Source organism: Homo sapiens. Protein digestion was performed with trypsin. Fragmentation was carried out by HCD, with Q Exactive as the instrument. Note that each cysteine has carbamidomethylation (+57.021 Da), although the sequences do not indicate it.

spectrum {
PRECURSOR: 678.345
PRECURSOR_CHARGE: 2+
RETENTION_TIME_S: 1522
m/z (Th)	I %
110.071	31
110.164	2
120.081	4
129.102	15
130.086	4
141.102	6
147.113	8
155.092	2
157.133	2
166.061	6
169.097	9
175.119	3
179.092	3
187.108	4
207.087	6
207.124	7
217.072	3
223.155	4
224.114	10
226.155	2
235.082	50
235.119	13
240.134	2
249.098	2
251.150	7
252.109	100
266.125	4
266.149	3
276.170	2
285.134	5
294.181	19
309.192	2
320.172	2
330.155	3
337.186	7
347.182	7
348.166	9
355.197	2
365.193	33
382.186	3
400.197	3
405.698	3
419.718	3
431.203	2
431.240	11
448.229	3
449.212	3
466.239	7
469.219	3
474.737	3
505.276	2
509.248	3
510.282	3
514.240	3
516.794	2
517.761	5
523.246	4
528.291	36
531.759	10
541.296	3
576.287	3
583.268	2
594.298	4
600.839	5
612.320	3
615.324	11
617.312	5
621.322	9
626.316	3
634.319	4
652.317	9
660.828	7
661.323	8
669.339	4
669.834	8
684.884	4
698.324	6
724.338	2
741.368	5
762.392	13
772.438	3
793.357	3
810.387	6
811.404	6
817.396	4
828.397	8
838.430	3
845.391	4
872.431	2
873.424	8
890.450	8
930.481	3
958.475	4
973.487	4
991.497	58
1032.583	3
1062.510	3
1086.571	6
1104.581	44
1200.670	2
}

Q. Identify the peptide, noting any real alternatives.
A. NHLTQFSPHFK - almost certain, 99%

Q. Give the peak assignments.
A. 147.113 y1+, 294.181 y2+, 431.240 y3+, 528.291 y4+, 615.324 y5+, 762.392 y6+, 890.450 y7+, 991.497 y8+, 1104.581 y9+, 621.322 y10++, 252.109 b2+, 365.193 b3+, 466.239 b4+, 594.298 b5+, 741.368 b6+, 828.397 b7+, 1062.510 b9+, 531.759 b9++, 129.102 y1-H2O+, 130.086 y1-NH3+, 276.170 y2-H2O+, 510.282 y4-H2O+, 873.424 y7-NH3+, 973.487 y8-H2O+, 1086.571 y9-H2O+, 612.320 y10-H2O++, 235.082 b2-NH3+, 347.182 b3-H2O+, 348.166 b3-NH3+, 448.229 b4-H2O+, 449.212 b4-NH3+, 576.287 b5-H2O+, 724.338 b6-NH3+, 810.387 b7-H2O+, 405.698 b7-H2O++, 523.246 b9-NH3++, 224.114 a2+, 669.339 precursor-H2O++, 669.834 precursor-NH3++, 207.124 internal PH-CO, 223.155 internal HL-CO, 235.119 internal PH, 251.150 internal HL, 285.134 internal HF, 382.186 internal PHF, 469.219 internal FSPH, 110.071 imm H, 120.081 imm F

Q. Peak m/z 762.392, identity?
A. The ion observed at m/z 762.392 is y6+. It represents the last 6 residues (FSPHFK), charge 1+.